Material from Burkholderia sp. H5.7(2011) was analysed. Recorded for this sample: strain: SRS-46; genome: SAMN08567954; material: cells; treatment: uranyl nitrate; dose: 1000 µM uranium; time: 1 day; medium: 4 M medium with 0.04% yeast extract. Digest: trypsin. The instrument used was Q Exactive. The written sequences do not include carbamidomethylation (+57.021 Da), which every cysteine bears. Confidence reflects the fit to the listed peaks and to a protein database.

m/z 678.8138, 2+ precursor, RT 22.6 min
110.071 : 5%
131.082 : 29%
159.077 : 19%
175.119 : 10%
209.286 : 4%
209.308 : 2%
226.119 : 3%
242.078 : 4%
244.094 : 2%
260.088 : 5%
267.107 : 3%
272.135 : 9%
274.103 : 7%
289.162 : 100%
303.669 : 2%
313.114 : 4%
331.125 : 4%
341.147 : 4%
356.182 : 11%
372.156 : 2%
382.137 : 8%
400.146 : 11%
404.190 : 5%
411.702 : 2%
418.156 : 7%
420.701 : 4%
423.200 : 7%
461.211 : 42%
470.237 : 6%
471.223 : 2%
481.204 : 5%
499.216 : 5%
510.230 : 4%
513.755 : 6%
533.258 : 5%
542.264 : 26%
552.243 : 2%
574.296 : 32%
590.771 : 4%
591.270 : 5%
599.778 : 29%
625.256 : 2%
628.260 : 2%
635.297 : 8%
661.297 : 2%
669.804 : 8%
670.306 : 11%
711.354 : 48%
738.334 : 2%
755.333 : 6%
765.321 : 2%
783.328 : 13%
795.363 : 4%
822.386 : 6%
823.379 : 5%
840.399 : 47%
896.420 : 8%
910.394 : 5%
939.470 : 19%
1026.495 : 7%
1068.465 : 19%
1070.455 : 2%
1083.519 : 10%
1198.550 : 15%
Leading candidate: SADGSVEHLGDNR
Estimated confidence: 99%
Modified residues: none
Molecular formula: C53H85N19O23
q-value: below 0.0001
Order not shown by the fragments: none
Fragment matches:
110.071 : 5% imm. H
131.082 : 29% a2
159.077 : 19% b2
175.119 : 10% y1
209.286 : 4% unassigned
209.308 : 2% unassigned
226.119 : 3% unassigned
242.078 : 4% int(DGS-H2O)
244.094 : 2% int(ADG)
260.088 : 5% int(DGS)
267.107 : 3% int(EH)
272.135 : 9% y2-NH3
274.103 : 7% b3
289.162 : 100% y2
303.669 : 2% unassigned
313.114 : 4% b4-H2O
331.125 : 4% b4
341.147 : 4% unassigned
356.182 : 11% y6++
372.156 : 2% unassigned
382.137 : 8% unassigned
400.146 : 11% b5-H2O
404.190 : 5% y3
411.702 : 2% y7-H2O++
418.156 : 7% b5
420.701 : 4% y7++
423.200 : 7% int(HLGD)
461.211 : 42% y4
470.237 : 6% y8++
471.223 : 2% unassigned
481.204 : 5% unassigned
499.216 : 5% b6-H2O
510.230 : 4% unassigned
513.755 : 6% y9++
533.258 : 5% y10-H2O++
542.264 : 26% y10++
552.243 : 2% unassigned
574.296 : 32% y5
590.771 : 4% y11-H2O++
591.270 : 5% y11-NH3++
599.778 : 29% y11++
625.256 : 2% unassigned
628.260 : 2% b7-H2O
635.297 : 8% y12++
661.297 : 2% unassigned
669.804 : 8% parent-H2O++
670.306 : 11% parent-NH3++
711.354 : 48% y6
738.334 : 2% unassigned
755.333 : 6% a8
765.321 : 2% b8-H2O
783.328 : 13% b8
795.363 : 4% unassigned
822.386 : 6% y7-H2O
823.379 : 5% y7-NH3
840.399 : 47% y7
896.420 : 8% b9
910.394 : 5% unassigned
939.470 : 19% y8
1026.495 : 7% y9
1068.465 : 19% b11
1070.455 : 2% unassigned
1083.519 : 10% y10
1198.550 : 15% y11